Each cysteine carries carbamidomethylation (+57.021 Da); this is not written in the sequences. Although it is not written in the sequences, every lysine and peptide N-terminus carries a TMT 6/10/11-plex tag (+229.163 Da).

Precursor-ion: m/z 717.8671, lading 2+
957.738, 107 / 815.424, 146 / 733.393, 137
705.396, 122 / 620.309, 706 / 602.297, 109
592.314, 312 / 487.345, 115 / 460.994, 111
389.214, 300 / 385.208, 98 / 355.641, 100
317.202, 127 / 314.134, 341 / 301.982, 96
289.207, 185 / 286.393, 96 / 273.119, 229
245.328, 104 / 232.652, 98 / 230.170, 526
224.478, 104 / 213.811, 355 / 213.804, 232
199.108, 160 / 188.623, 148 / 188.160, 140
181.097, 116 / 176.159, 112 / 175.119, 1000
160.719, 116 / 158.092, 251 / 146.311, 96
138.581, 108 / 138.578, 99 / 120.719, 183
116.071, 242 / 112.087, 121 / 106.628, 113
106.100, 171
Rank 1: SSSELPTDVDR
Assignment confidence: 0.99
Modified residues: only the fixed ones | Theoretical neutral mass: 1433.7201 Da | Error: -0.3 ppm | Explained intensity: 57% | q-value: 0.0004 | Protein's organism: Drosophila melanogaster | Precursor neutral mass: 1433.720 Da
Labelled peaks:
175.12 y1+
389.21 y3+
815.42 y7+
317.20 b1+
620.31 b4+
733.39 b5+
158.09 y1-NH3+
273.12 y2-NH3+
602.30 b4-H2O+
289.21 a1+
592.31 a4+
705.40 a5+
314.13 int. PTD
112.09 imm(R-NH3)
230.17 cleaved tag

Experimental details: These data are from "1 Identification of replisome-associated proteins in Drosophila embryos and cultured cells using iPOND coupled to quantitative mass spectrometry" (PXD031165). The sample under study is from Drosophila melanogaster. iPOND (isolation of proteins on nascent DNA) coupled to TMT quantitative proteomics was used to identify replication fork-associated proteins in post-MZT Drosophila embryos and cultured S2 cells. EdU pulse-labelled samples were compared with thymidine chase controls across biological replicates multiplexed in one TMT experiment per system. Sample conditions: material: whole embryos; time: 3-5 h after egg laying (post-MZT); extract: iPOND streptavidin pull-down of EdU-labelled nascent chromatin; multiplexed conditions: EdU pulse and thymidine chase replicates. Protease used: trypsin. The experiment used HCD for fragmentation.